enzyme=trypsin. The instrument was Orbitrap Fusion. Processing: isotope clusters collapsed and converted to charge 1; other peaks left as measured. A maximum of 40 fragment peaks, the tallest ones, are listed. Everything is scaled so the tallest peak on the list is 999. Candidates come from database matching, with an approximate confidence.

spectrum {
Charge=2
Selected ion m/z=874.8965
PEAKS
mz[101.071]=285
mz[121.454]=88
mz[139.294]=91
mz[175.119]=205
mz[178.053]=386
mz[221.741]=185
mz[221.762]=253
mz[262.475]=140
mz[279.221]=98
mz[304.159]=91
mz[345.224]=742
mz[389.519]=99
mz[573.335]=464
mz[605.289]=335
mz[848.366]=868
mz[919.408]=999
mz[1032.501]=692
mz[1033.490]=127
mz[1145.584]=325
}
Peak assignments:
y1 175.119
y2 304.159
y5 605.289
y8 848.366
y9 919.408
y10 1032.501
y11 1145.584
imm Q 101.071
Proposed peptide: GSQNGC(+57.02)ILAGADATEER (prob. 0.90)
Modified residues: carbamidomethylation on C6
Theoretical neutral mass: 1747.7795 Da
Error: -0.6 ppm
Intensity explained: 59%
Bond coverage: 7 of 16
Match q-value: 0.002